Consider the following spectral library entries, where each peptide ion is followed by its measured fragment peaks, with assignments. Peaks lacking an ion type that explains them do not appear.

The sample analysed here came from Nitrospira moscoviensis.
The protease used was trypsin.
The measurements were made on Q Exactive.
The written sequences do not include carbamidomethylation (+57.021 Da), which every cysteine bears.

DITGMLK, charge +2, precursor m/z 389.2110
<peaks>
201.122=100 a2
86.097=99 Imm-L/I
104.053=22 Imm-M
549.304=19 y5
147.112=17 y1
290.115=16 int. TGM
129.102=14 y1-H2O
260.196=12 y2
84.081=10 Imm-K-NH3
130.086=8 y1-NH3
448.256=7 y4
88.040=7 a1
229.117=6 b2
74.061=3 Imm-T
242.186=3 y2-H2O
391.236=2 y3
</peaks>
Posterior probability: 99%

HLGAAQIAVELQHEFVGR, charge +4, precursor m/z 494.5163
<peaks>
578.302=100 b6
744.375=84 y6
607.317=74 y5
450.244=67 b5
379.207=57 b4
251.149=49 b2
143.117=46 int. LG-CO
478.274=40 y4
223.154=33 a2
872.430=33 y7
171.112=33 int. LG
372.691=32 y6²⁺
229.117=30 int. VE
548.778=30 y9-H2O²⁺
232.139=26 y2
557.783=24 y9²⁺
300.154=24 int. AVE
175.118=23 y1
1114.561=22 y9
428.211=22 y7-NH3²⁺
985.516=20 y8
642.835=18 y11²⁺
201.122=18 int. VE-CO
422.249=16 a5
331.207=15 y3
185.128=14 int. IA
427.717=14 y7-H2O²⁺
242.149=14 int. QI
855.409=12 y7-NH3
289.654=12 b6²⁺
691.385=12 b7
550.305=10 a6
308.171=10 b3
413.237=9 int. IAVE
249.096=9 int. HE-H2O
200.102=8 int. AQ
371.192=7 int. ELQ
267.108=7 int. HE
854.421=7 y7-H2O
157.133=7 int. IA-CO
351.212=7 a4
762.424=6 b8
589.308=6 y5-H2O
353.181=6 int. ELQ-H2O
158.091=6 y1-NH3
</peaks>
Posterior probability: 99%

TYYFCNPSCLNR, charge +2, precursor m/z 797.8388
<peaks>
237.122=100 a2
136.075=81 Imm-Y
746.358=59 y6
265.117=54 b2
175.118=39 y1
1020.429=34 y8
1167.493=29 y9
120.080=20 Imm-F
860.400=18 y7
283.143=18 int. YF-CO
1330.570=14 y10
428.177=11 b3
311.139=8 int. YF
133.042=8 Imm-C(cam)
289.160=8 y2
</peaks>
Posterior probability: 99%